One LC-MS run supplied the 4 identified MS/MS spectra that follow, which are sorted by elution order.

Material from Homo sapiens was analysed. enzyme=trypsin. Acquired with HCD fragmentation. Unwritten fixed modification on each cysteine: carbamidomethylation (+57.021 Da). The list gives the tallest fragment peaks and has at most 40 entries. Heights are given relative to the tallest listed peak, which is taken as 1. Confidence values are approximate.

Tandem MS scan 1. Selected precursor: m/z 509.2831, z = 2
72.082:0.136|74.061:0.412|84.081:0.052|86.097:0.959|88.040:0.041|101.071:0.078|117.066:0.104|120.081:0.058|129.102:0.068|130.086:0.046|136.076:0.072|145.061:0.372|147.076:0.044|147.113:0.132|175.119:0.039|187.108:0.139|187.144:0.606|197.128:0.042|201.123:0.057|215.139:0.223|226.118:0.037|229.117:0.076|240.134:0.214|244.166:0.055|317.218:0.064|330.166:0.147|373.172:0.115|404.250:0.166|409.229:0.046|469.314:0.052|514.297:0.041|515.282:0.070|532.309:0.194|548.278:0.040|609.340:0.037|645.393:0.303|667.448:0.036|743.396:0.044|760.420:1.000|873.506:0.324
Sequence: (+43.01)-TLDLQSGLK [0.99]
Chemical formula: C43H76N12O16
Share of listed intensity explained: 73%
Precursor neutral mass: 1016.552 Da
Annotated peaks: 147.11 = y1; 317.22 = y3; 404.25 = y4; 532.31 = y5; 645.39 = y6; 760.42 = y7; 873.51 = y8; 145.06 = b1; 373.17 = b3; 129.10 = y1-H2O; 130.09 = y1-NH3; 514.30 = y5-H2O; 515.28 = y5-NH3; 743.40 = y7-NH3; 240.13 = b2-H2O; 117.07 = a1; 201.12 = LD-CO internal; 229.12 = LD internal; 74.06 = Imm-T; 84.08 = Imm-K-NH3; 86.10 = Imm-L/I; 88.04 = Imm-D; 101.07 = Imm-Q

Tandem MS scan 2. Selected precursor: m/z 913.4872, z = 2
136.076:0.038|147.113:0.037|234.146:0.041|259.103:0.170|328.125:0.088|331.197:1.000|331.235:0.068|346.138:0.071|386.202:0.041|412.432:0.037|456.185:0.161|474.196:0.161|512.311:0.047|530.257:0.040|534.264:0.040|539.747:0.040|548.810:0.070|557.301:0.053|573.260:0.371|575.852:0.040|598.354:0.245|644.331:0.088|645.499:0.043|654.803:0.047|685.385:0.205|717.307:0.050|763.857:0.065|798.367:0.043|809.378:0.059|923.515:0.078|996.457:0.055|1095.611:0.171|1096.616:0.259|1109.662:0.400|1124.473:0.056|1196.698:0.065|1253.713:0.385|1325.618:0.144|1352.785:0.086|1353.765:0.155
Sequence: (+43.01)-GGTSQVGSPTLLSPAVPSK [0.99]
Chemical formula: C78H132N22O28
Share of listed intensity explained: 67%
Precursor neutral mass: 1824.960 Da
Annotated peaks: 147.11 = y1; 234.15 = y2; 331.20 = y3; 598.35 = y6; 685.39 = y7; 1109.66 = y11; 1196.70 = y12; 1253.71 = y13; 1352.79 = y14; 259.10 = b3; 346.14 = b4; 474.20 = b5; 573.26 = b6; 717.31 = b8; 328.13 = b4-H2O; 456.19 = b5-H2O; 512.31 = PTLLS internal

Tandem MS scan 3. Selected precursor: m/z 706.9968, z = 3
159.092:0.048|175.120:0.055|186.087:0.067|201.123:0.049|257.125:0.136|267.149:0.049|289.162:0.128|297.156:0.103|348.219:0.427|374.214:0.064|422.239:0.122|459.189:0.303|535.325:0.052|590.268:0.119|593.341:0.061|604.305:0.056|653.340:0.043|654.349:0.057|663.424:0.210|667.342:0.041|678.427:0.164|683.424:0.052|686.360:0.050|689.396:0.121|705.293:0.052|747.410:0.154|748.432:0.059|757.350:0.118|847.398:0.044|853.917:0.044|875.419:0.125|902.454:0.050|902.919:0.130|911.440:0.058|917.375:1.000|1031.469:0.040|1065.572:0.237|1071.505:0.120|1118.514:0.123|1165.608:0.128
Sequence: VSQPPGTTSFSLPDDWDNR [0.90]
Chemical formula: C92H135N25O33
Share of listed intensity explained: 42%
Precursor neutral mass: 2117.969 Da
Annotated peaks: 175.12 = y1; 289.16 = y2; 590.27 = y4; 705.29 = y5; 917.38 = y7; 459.19 = y7++; 902.92 = y16++; 667.34 = b7; 297.16 = b3-H2O; 1071.51 = b11-H2O; 201.12 = SL internal; 159.09 = Imm-W

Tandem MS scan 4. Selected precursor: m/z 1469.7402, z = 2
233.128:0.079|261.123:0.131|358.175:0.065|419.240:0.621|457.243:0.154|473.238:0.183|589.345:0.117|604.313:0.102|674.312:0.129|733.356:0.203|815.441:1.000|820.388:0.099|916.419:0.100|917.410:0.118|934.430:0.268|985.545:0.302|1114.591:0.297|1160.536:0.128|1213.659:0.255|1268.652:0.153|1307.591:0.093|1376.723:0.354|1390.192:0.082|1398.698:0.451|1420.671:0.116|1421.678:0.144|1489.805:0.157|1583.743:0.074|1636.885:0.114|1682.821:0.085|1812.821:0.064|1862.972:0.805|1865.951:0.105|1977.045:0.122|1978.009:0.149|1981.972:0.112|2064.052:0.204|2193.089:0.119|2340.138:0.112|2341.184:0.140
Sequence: (+43.01)-VPYPVFESNPEFLYVEGLPEGIPFR [0.99]
Chemical formula: C141H200N30O39
Share of listed intensity explained: 76%
Precursor neutral mass: 2937.466 Da
Annotated peaks: 419.24 = y3; 589.35 = y5; 815.44 = y7; 985.55 = y9; 1114.59 = y10; 1213.66 = y11; 1376.72 = y12; 1489.81 = y13; 1636.89 = y14; 1862.97 = y16; 2064.05 = y18; 2193.09 = y19; 2340.14 = y20; 1268.65 = y22++; 1398.70 = y24++; 1390.19 = y24-NH3++; 233.13 = PY-CO internal; 261.12 = PY internal; 358.18 = PYP internal; 457.24 = PYPV internal; 473.24 = PVFE internal; 604.31 = PYPVF internal; 674.31 = PVFESN internal; 733.36 = PYPVFE internal